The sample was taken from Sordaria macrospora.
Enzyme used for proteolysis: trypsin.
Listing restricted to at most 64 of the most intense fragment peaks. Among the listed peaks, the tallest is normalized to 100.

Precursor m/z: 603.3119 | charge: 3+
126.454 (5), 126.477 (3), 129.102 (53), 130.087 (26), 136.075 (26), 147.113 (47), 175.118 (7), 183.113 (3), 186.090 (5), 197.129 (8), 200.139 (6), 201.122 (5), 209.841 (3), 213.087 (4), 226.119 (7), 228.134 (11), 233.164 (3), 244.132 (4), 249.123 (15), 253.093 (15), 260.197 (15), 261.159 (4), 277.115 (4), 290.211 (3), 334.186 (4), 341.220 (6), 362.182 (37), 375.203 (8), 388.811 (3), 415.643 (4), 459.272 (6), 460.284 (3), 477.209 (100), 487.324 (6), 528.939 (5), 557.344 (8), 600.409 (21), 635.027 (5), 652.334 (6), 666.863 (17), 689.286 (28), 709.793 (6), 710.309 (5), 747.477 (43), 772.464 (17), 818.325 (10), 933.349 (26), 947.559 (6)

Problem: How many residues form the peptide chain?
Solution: It contains 15 residues.

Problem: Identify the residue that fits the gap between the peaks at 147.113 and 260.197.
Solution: The gap comes to 113.084. The residue that fits is leucine or isoleucine (L/I), residue mass 113.084.

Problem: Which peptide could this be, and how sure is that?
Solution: {"(-17.03)-QIHDPDEDKFLNLLK": "99%"}

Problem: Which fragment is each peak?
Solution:
477.209 b4
129.102 y1-H2O
147.113 y1
747.477 y6
362.182 b3
689.286 b6
130.087 y1-NH3
600.409 y5
253.093 internal HD
260.197 y2
228.134 internal LN
818.325 b7
375.203 internal FLN
197.129 a2
487.324 y4
200.139 internal LN-CO
341.220 internal LNL
213.087 internal DP
261.159 internal FL
334.186 a3
233.164 internal FL-CO

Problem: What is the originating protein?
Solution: SAC domain-containing protein (SMACR_01583, A0A8S9A2D9), residues 105 to 119.

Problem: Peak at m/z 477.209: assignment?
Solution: m/z 477.209 is labelled b4, which refers to the first 4 residues (QIHD), charge 1+.

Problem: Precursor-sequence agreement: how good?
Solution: The deviation from the calculated m/z of 603.3123 is -0.7 ppm.

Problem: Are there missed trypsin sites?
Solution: The sequence shows 1: after K9.